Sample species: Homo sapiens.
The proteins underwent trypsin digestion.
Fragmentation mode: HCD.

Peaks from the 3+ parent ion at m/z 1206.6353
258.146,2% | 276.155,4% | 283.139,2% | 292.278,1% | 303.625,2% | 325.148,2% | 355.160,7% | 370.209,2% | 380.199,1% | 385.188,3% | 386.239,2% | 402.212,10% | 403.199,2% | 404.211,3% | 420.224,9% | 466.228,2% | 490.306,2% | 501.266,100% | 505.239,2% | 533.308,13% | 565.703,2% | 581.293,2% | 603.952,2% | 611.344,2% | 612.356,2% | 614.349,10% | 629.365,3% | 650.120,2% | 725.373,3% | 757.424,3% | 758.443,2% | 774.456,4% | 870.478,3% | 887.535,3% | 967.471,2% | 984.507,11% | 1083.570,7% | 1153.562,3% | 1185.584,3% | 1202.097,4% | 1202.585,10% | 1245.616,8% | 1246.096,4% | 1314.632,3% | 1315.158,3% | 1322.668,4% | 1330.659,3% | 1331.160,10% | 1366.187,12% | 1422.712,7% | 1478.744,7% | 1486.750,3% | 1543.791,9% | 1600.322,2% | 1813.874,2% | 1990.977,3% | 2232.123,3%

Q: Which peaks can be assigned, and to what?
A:
276.16  y2+ +EK
404.21  y3+ +Q
501.27  y4+ +P
614.35  y5+ +I
870.48  y7+ +QQ
984.51  y8+ +N
1083.57  y9+ +V
1813.87  y16+
1153.56  y21++
1202.10  y22++ +P
1245.62  y23++ +S
1330.66  y25++ +GI
1366.19  y26++ +A
1422.71  y27++ +I
1486.75  y28++ +Q
420.22  b3+ +(carb)-FTK
533.31  b4+ +L
774.46  b6+ +LQ
887.54  b7+ +I
258.15  y2-H2O+
725.37  y6-NH3+
967.47  y8-NH3+
1322.67  y11-NH3+
402.21  b3-H2O+
403.20  b3-NH3+
629.37  b5-NH3+
757.42  b6-NH3+
355.16  int PQE
370.21  int QQI
1331.16  y25++ isotope

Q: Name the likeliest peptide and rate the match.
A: (carb)-FTKLLQIAGISPHGNALGASMQQQVNQQIPQEK
P(correct): 98%

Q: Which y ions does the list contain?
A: y2, y3, y4, y5, y7, y8, y9, y16, y21, y22, y23, y25, y26, y27 and y28.